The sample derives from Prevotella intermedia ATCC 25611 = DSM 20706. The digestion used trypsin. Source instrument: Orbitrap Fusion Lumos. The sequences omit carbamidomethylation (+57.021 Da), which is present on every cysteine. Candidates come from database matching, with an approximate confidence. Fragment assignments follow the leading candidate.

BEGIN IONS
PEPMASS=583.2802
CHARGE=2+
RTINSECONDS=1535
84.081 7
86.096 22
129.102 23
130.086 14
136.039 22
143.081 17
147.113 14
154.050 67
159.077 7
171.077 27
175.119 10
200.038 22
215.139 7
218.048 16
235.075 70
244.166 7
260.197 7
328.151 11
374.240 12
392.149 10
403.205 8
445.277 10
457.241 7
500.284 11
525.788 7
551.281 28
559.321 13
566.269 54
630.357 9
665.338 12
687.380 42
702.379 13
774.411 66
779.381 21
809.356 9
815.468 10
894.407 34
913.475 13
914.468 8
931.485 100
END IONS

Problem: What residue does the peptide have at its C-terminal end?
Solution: R, arginine.

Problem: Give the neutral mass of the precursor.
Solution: From (m/z − 1.00728) × 2 we get 1164.546 Da.

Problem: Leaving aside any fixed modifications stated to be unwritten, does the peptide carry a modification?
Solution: Negative.

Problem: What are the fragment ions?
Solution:
  175.119 y1 +R
  403.205 y3 +NN
  566.269 y4 +Y
  665.338 y5 +V
  779.381 y6 +N
  894.407 y7 +D
  159.077 b2 +AS
  244.166 a3
  86.096 immonium L/I

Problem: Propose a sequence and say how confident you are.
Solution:
1) ASLDNVYNNR (0.90)

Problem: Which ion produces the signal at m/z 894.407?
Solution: The signal at m/z 894.407 is annotated y7: the last 7 residues (DNVYNNR), charge 1+.

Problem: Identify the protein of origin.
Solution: Peptidase M16 (CTM58_10930, A0A2M8TQR3), residues 393 to 402 (shared; other genes: 5).

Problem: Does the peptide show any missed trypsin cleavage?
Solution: No missed sites.